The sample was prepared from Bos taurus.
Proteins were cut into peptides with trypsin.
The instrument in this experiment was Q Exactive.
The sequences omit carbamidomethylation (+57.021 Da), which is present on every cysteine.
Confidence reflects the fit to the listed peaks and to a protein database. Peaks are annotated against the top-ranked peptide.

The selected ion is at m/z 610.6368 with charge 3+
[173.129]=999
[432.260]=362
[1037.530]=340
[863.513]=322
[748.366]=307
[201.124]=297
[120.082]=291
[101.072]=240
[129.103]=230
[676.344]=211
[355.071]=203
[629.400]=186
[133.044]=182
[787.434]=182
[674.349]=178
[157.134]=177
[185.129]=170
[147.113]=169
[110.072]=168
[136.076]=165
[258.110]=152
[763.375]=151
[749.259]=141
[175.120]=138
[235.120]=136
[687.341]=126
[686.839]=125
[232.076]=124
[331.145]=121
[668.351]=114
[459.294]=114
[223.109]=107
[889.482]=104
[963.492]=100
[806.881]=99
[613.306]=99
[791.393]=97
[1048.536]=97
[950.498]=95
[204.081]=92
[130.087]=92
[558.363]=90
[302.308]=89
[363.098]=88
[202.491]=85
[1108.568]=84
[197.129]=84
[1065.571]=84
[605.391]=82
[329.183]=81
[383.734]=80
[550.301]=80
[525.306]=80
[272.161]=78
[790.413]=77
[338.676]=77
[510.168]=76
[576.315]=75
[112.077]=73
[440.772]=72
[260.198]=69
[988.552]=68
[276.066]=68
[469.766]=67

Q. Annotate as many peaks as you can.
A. {"147.113": "y1", "260.198": "y2", "459.294": "y5", "558.363": "y6", "629.400": "y7", "383.734": "y8++", "863.513": "y9", "432.260": "y9++", "1065.571": "y11", "613.306": "y12++", "686.839": "y13++", "201.124": "b2", "329.183": "b3", "129.103": "y1-H2O", "130.087": "y1-NH3", "806.881": "y15-NH3++", "173.129": "a2", "363.098": "internal CSD", "510.168": "internal FCSD", "101.072": "immonium Q", "110.072": "immonium H", "120.082": "immonium F", "133.044": "immonium C(cam)", "687.341": "y13++ isotope"}

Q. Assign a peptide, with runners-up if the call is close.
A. {"SLQEFCSDPHAVAGALK": "99%"}

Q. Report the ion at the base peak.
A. The peak at m/z 173.129 is the ion a2, which here means the first 2 residues (SL), charge 1+, minus CO.

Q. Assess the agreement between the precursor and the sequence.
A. The m/z calculates to 610.6332, so the error is +5.9 ppm.